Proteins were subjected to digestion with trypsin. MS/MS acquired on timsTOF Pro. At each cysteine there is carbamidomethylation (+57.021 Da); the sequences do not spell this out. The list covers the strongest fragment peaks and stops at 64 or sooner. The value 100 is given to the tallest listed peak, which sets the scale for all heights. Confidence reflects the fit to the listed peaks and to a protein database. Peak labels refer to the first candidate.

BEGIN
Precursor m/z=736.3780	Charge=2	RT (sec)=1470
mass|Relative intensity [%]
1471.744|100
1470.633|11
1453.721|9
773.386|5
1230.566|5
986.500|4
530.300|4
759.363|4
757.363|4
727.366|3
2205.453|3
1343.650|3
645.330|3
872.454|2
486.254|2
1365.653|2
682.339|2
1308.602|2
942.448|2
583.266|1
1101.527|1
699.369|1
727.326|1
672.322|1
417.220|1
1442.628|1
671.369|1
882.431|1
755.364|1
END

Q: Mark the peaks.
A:
y5	530.30
y6	645.33
y7	759.36
y9	986.50
y11	1230.57
y12	1343.65
y12 2+	672.32
b4	486.25
b8	942.45
p-H2O 2+	727.37
p	1471.74

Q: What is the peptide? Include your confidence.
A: KIDEQVNDGANIR
Assignment confidence: secure